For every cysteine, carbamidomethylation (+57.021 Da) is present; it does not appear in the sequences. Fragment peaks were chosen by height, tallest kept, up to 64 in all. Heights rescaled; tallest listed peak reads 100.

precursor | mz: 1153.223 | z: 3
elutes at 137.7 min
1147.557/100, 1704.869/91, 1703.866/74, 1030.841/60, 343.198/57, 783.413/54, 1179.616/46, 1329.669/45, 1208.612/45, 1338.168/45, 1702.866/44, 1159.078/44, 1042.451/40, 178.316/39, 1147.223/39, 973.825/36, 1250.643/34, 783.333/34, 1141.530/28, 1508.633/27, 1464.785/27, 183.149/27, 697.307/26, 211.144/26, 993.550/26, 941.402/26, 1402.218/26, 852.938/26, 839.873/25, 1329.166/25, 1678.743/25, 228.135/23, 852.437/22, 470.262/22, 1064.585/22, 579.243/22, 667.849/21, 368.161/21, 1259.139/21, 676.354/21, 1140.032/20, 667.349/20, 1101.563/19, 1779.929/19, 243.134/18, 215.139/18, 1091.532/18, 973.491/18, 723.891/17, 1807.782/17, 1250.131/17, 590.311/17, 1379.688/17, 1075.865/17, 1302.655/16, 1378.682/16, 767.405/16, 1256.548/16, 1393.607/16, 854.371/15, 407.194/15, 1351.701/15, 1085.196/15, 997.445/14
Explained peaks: [(368.16, "y2"), (783.33, "y6"), (854.37, "y7"), (941.40, "y8"), (1042.45, "y9"), (1141.53, "y10"), (1256.55, "y11"), (1393.61, "y12"), (697.31, "y12^2"), (1508.63, "y13"), (1678.74, "y15"), (839.87, "y15^2"), (1807.78, "y16"), (997.45, "y18^2"), (1140.03, "y21^2"), (783.41, "b7"), (993.55, "b9"), (1064.59, "b10"), (1179.62, "b11"), (590.31, "b11^2"), (1250.64, "b12"), (1351.70, "b13"), (676.35, "b13^2"), (1464.79, "b14"), (1779.93, "b17"), (1101.56, "b21^2"), (1159.08, "b22^2"), (1208.61, "b23^2"), (1259.14, "b24^2"), (1302.66, "b25^2"), (1338.17, "b26^2"), (1402.22, "b27^2"), (667.35, "b13-H2O^2"), (723.89, "b14-H2O^2"), (767.41, "b15-H2O^2"), (1250.13, "b24-H2O^2"), (1329.17, "b26-H2O^2"), (1329.67, "b26-NH3^2"), (1147.22, "prec-H2O^3"), (1147.56, "prec-NH3^3"), (183.15, "int. PI-CO"), (211.14, "int. PI"), (215.14, "int. TI"), (667.85, "b13-H2O^2+i")]
Putative peptide: VRDLQGNPIAN(deam)ATISVEGIDHDVTSAKDGDYW
Conf.: 0.99
Mods: deamidation on N11
Theoretical neutral mass: 3456.6434 Da
Matched intensity: 65%
Bonds covered: 19 of 31
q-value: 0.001
From protein: Carboxypeptidase E (CPE, P16870)
Position in protein: 380-411
Taxon: Homo sapiens
Residues whose order the peaks leave open: V1-N7, P8-I9, S15-V16, G18-I19, D28-D30, Y31-W32

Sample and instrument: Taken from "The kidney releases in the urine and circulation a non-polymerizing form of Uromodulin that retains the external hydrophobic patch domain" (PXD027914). The origin of the sample is Homo sapiens. The sample: method: Orbitrap Fusion Lumos, chymotrypsin digest, EThcD. Peptides were produced with chymotrypsin as the protease. Fragmentation by HCD.